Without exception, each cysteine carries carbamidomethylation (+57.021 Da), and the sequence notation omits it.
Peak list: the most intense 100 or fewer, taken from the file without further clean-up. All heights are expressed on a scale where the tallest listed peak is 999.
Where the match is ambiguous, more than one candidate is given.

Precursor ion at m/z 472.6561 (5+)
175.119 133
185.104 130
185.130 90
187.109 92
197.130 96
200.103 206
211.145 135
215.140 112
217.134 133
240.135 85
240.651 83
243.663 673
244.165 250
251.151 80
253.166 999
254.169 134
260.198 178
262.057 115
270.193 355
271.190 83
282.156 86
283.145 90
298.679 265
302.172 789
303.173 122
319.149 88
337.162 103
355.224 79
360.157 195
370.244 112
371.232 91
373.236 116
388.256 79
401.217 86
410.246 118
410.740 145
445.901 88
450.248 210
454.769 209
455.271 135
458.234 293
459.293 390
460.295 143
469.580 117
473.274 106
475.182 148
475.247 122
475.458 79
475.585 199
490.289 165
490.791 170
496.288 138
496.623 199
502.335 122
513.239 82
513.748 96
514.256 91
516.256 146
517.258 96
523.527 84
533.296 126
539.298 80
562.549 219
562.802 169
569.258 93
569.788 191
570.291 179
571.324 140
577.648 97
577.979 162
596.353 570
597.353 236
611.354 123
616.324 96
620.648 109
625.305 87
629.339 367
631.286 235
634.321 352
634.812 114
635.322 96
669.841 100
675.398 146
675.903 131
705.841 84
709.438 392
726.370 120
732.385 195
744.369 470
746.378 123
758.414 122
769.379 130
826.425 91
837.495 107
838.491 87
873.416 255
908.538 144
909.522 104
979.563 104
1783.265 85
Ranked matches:
1. IRPFDDEHKELAAQLHAQLK - 99%
Formula: C105H167N31O31
Precursor error: -0.1 ppm
Backbone bonds with an ion: 14 of 19
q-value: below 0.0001
Protein: Chromatin modification-related protein EAF3 (FUG_LOCUS356003, A0A2H3G477)
Peak annotations: y2 +LK = 260.198; y3 +Q = 388.256; y4 +A = 459.293; y5 +H = 596.353; y5++ = 298.679; y6 +L = 709.438; y6++ = 355.224; y7 +Q = 837.495; y8 +A = 908.538; y8++ = 454.769; y9 +A = 979.563; y9++ = 490.289; y11++ +EL = 611.354; y12++ +K = 675.398; y13+++ +H = 496.288; y14+++ +E = 539.298; y15+++ +D = 577.648; b2 +IR = 270.193; b5 +PFD = 629.339; b6 +D = 744.369; b7 +E = 873.416; b9++ +HK = 569.788; b12++ +ELA = 726.370; b16+++ = 634.321; y3-H2O = 370.244; y3-NH3 = 371.232; y7-NH3++ = 410.740; b2-NH3 = 253.166; b3-H2O++ = 175.119; b10-H2O++ = 625.305; int(LA) = 185.130; int(AQ) = 200.103; int(LH) = 251.151; int(HAQ) = 337.162; int(PFD) = 360.157; int(AQLH) = 450.248; int(PFDD) = 475.182; int(RPFD) = 516.256; b2-NH3 isotope = 254.169; y8++ isotope = 455.271; y4 isotope = 460.295; y9++ isotope = 490.791; y13+++ isotope = 496.623; int(RPFD) isotope = 517.258; b9++ isotope = 570.291; y15+++ isotope = 577.979; y5 isotope = 597.353; y12++ isotope = 675.903; y7 isotope = 838.491

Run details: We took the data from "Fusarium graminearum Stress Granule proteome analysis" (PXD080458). Sample from Fusarium graminearum. The sample: extract: stress granule-enriched fraction. Proteolytic enzyme: trypsin. Instrument of acquisition: Q Exactive.